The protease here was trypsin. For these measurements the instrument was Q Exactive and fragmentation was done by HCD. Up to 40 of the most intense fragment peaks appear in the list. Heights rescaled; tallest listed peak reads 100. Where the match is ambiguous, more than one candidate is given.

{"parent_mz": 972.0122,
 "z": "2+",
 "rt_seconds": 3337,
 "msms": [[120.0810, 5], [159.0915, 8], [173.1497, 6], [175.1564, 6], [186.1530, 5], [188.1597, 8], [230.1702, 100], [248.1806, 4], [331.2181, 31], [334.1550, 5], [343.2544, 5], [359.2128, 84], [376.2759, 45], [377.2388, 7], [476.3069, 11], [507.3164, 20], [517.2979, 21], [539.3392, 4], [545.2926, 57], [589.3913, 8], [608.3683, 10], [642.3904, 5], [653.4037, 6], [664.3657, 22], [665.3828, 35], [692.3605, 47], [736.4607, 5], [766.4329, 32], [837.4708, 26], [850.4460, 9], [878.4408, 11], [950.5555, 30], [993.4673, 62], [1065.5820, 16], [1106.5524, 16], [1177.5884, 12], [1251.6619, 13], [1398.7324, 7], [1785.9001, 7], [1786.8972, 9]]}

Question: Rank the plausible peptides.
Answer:
  (+229.16)-EWFWDLATGTMK(+229.16): very high, 99%

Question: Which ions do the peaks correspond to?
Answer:
120.08  F immonium
159.09  W immonium
230.17  whole tag
331.22  a1+
334.16  internal WF
359.21  b1+
376.28  y1+
507.32  y2+
517.30  a2+
545.29  b2+
608.37  y3+
664.37  a3+
665.38  y4+
692.36  b3+
766.43  y5+
837.47  y6+
850.45  a4+
878.44  b4+
950.56  y7+
993.47  b5+
1065.58  y8+
1106.55  b6+
1177.59  b7+
1251.66  y9+
1398.73  y10+